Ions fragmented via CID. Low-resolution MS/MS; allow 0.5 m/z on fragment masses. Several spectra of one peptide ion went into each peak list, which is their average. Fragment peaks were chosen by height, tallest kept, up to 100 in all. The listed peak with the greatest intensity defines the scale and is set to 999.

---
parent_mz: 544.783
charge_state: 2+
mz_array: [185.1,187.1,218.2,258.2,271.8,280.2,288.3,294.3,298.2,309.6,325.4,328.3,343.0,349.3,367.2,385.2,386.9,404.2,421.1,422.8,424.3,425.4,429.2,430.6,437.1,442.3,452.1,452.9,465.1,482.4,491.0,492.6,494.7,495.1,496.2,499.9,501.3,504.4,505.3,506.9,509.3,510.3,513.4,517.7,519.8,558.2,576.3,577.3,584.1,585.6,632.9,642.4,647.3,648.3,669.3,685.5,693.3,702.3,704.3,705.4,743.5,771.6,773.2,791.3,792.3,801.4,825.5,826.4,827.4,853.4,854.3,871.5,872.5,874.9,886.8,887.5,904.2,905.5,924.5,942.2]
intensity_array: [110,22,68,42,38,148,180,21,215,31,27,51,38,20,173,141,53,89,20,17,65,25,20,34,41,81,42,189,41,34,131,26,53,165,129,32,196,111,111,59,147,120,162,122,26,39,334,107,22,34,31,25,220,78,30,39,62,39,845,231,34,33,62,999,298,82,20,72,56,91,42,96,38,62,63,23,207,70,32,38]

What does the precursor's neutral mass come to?
1087.551 Da. Working: subtract the proton mass 1.00728 from the m/z, then multiply by 2.

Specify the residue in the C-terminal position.
Lysine, i.e. K.

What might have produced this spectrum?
{"SPLSGAATGEAK": 0.99}

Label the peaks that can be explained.
* 185.1 = b2
* 218.2 = y2
* 280.2 = b3-H2O
* 298.2 = b3
* 367.2 = b4-H2O
* 385.2 = b4
* 404.2 = y4
* 424.3 = b5-H2O
* 425.4 = b5-H2O iso1
* 442.3 = b5
* 452.9 = y10 2+
* 501.3 = y11 2+
* 505.3 = y5
* 513.4 = b6
* 558.2 = y6-H2O
* 576.3 = y6
* 577.3 = y6 iso1
* 647.3 = y7
* 648.3 = y7 iso1
* 704.3 = y8
* 705.4 = y8 iso1
* 791.3 = y9
* 792.3 = y9 iso1
* 853.4 = b10-H2O
* 854.3 = b10-H2O iso1
* 871.5 = b10
* 872.5 = b10 iso1
* 887.5 = y10-NH3
* 924.5 = b11-H2O

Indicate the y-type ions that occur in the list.
y2, y4, y5, y6, y7, y8, y9, y10 and y11.